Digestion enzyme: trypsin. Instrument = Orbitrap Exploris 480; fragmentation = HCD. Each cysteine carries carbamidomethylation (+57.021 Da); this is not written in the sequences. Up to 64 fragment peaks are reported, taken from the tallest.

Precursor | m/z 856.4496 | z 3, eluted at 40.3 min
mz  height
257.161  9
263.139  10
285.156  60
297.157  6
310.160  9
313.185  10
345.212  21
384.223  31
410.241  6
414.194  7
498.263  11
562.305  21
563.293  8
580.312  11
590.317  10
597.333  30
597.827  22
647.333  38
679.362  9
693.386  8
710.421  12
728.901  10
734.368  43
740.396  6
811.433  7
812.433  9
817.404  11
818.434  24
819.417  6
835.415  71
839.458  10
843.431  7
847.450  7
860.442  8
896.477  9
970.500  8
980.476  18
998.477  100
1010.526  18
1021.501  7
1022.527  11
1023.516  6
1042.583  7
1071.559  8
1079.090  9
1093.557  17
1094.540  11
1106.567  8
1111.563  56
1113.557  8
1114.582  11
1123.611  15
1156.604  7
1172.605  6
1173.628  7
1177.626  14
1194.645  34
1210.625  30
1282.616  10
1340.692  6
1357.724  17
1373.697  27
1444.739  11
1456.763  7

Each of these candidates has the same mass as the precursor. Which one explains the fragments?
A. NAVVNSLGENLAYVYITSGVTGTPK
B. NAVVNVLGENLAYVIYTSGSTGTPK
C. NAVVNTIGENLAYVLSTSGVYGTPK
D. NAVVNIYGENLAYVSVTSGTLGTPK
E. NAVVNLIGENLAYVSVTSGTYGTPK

B: NAVVNVLGENLAYVIYTSGSTGTPK. Tally of matched b and y ions: 12 for A, 21 for B, 4 for C, 4 for D and 5 for E.

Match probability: 0.99
Labelled peaks: y10 998.477 | y9 835.415 | b3 285.156 | y11 1111.563 | y8 734.368 | y7 647.333 | b12 1194.645 | b4 384.223 | b6 597.333 | y12 1210.625 | y13 1373.697 | y24+++ 818.434 | y3 345.212 | b10 1010.526 | y10-H2O 980.476 | b13 1357.724 | y11-H2O 1093.557 | b11 1123.611 | b12-NH3 1177.626 | b7 710.421 | y11-NH3 1094.540 | b6-NH3 580.312 | y9-H2O 817.404 | y14 1444.739 | b5 498.263 | y6 590.317 | int YV 263.139 | int VVN 313.185 | b9 896.477 | a3 257.161 | b7-NH3 693.386 | b11-NH3 1106.567 | b14 1456.763 | b13-NH3 1340.692